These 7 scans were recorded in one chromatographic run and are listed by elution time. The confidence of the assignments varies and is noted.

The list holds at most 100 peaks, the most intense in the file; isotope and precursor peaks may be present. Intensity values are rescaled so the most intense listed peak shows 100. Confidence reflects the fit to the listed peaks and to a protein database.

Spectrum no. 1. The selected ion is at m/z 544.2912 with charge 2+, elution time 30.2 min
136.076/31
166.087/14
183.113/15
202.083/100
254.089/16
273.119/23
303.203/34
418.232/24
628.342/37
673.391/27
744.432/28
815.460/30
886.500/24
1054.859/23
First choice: SNAAAAALDK[Formyl]K
Estimated confidence: good, 85%
Could also be: SNAAAAALDKK[Formyl] (speculative, 5%)
Localization is not certain.
Backbone bonds with an ion: 6 of 10
Neutral mass: 1086.568 Da
Peak identities under the best match:
* 202.083 = b2
* 273.119 = b3
* 303.203 = y2
* 418.232 = y3
* 673.391 = y6
* 744.432 = y7
* 815.460 = y8
* 886.500 = y9

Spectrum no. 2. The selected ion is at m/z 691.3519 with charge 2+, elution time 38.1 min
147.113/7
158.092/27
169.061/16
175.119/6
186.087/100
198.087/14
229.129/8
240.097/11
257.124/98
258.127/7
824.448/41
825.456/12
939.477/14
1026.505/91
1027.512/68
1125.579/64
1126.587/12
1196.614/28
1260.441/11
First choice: NAAVSDSGK[Formyl]YTIK
Estimated confidence: fair, 75%
Could also be: NAAVSDSGKYTIK[Formyl] (speculative, 5%)
Localization is not certain.
Neutral mass: 1380.689 Da
Peak identities under the best match:
* 147.113 = y1
* 158.092 = a2
* 169.061 = b2-NH3
* 186.087 = b2
* 229.129 = a3
* 240.097 = b3-NH3
* 257.124 = b3
* 258.127 = b3 13C
* 824.448 = y7
* 825.456 = y7 13C
* 939.477 = y8
* 1026.505 = y9
* 1027.512 = y9 13C
* 1125.579 = y10
* 1126.587 = y10 13C
* 1196.614 = y11

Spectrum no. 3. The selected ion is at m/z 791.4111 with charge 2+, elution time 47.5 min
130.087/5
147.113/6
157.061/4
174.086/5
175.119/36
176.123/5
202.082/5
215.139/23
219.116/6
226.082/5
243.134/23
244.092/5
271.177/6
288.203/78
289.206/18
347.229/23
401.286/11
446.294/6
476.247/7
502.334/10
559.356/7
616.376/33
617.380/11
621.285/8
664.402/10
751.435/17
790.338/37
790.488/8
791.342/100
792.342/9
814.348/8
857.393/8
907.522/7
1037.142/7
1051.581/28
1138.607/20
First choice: LENSSGSK[Formyl]SAFVTVK
Estimated confidence: good, 90%
Backbone bonds with an ion: 9 of 14
Protein match: Titin (Ttn, A2ASS6)
Neutral mass: 1580.808 Da
Peak identities:
* 130.087 = y1-NH3
* 147.113 = y1
* 174.086 = NS-CO internal
* 202.082 = NS internal
* 215.139 = a2
* 226.082 = EN-H2O internal
* 243.134 = b2
* 244.092 = EN internal
* 347.229 = y3
* 446.294 = y4
* 664.402 = y6
* 751.435 = y7
* 907.522 = y8
* 1051.581 = y10
* 1138.607 = y11

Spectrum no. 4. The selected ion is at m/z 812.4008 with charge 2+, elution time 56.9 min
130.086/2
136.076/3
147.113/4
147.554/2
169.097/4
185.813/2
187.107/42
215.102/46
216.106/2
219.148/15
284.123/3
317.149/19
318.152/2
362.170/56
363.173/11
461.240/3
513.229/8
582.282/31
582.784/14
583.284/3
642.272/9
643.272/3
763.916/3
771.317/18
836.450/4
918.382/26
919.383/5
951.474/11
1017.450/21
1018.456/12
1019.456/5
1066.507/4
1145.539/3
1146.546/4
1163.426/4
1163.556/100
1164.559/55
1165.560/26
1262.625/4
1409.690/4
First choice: DVFVPDDKEE[Carbamidomethyl]FVK
Estimated confidence: speculative, 25%
Could also be: DVFVPDDKE[Carbamidomethyl]EFVK (speculative, 25%); DVFVPDDK[Carbamidomethyl]EEFVK (speculative, 20%)
Localization is not certain.
Neutral mass: 1622.787 Da
Peak identities under the best match:
* 130.086 = y1-NH3
* 147.113 = y1
* 187.107 = a2
* 215.102 = b2
* 216.106 = b2 13C
* 362.170 = b3
* 363.173 = b3 13C
* 461.240 = b4
* 582.282 = y9 2+
* 582.784 = y9 2+ 13C
* 583.284 = y9 2+ 13C2
* 771.317 = PDDKEE[Carbamidomethyl] internal
* 836.450 = y6
* 951.474 = y7
* 1066.507 = y8
* 1145.539 = y9-H2O
* 1146.546 = y9-H2O 13C
* 1163.556 = y9
* 1164.559 = y9 13C
* 1165.560 = y9 13C2
* 1262.625 = y10
* 1409.690 = y11

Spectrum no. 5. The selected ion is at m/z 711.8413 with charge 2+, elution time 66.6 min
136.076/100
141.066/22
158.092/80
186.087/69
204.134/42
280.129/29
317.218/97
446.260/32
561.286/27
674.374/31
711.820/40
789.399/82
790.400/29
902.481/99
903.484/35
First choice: unassigned
Neutral mass: 1421.668 Da

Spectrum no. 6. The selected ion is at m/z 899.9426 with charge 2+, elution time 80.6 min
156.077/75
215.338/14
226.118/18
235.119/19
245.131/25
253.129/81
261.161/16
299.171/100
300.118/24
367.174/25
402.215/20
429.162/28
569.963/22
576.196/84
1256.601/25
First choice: LGQMLSIQDDAFINPH
Estimated confidence: good, 90%
Backbone bonds with an ion: 5 of 15
Protein match: Atypical kinase COQ8A, mitochondrial (Coq8a, Q60936)
Neutral mass: 1797.871 Da
Peak identities:
* 156.077 = y1
* 235.119 = y2-H2O
* 245.131 = ML internal
* 253.129 = y2
* 261.161 = FI internal
* 299.171 = b3
* 367.174 = y3
* 1256.601 = y11

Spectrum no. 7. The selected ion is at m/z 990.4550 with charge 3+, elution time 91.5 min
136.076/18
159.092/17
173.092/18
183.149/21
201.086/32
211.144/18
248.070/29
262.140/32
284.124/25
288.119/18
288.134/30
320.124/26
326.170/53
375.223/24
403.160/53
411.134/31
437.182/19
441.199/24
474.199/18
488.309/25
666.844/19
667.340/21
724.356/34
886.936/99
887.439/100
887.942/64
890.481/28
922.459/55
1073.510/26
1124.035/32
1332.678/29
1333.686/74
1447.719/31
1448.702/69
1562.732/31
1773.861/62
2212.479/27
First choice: AESC[Carbamidomethyl]YLTWDAPLDN[Deamidated]GGSEITHYIIDK
Estimated confidence: good, 90%
Backbone bonds with an ion: 10 of 25
Protein match: Titin (Ttn, A2ASS6)
Neutral mass: 2968.343 Da
Peak identities:
* 136.076 = immonium Y
* 159.092 = immonium W
* 173.092 = a2
* 183.149 = PL-CO internal
* 201.086 = b2
* 211.144 = PL internal
* 248.070 = SC[Carbamidomethyl] internal
* 262.140 = y2
* 284.124 = DAP internal
* 288.119 = b3
* 288.134 = TW internal
* 326.170 = PLD internal
* 375.223 = y3
* 403.160 = TWD internal
* 411.134 = SC[Carbamidomethyl]Y internal
* 437.182 = C[Carbamidomethyl]YL internal
* 441.199 = PLDN[Deamidated] internal
* 474.199 = TWDA internal
* 488.309 = y4
* 666.844 = y12 2+
* 667.340 = y12 2+ 13C
* 724.356 = y13 2+
* 886.936 = y16 2+
* 887.439 = y16 2+ 13C
* 887.942 = y16 2+ 13C2
* 922.459 = y17 2+
* 1332.678 = y12
* 1447.719 = y13
* 1562.732 = y14

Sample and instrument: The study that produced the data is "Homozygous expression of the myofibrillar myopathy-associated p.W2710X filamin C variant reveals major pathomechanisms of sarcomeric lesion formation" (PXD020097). Origin (species): Mus musculus. Laser microdissection of type I and II soleus fiber sarcoplasm; formic acid lysis, reduction/alkylation, tryptic digestion; ~200 ng peptides on UltiMate 3000 nano LC coupled to Q Exactive, label-free DDA; Mascot search, spectral counting. Sample details: material: soleus muscle fiber sarcoplasm, laser-microdissected; extract: tryptic digest. The digestion used trypsin. Data acquired on Q Exactive.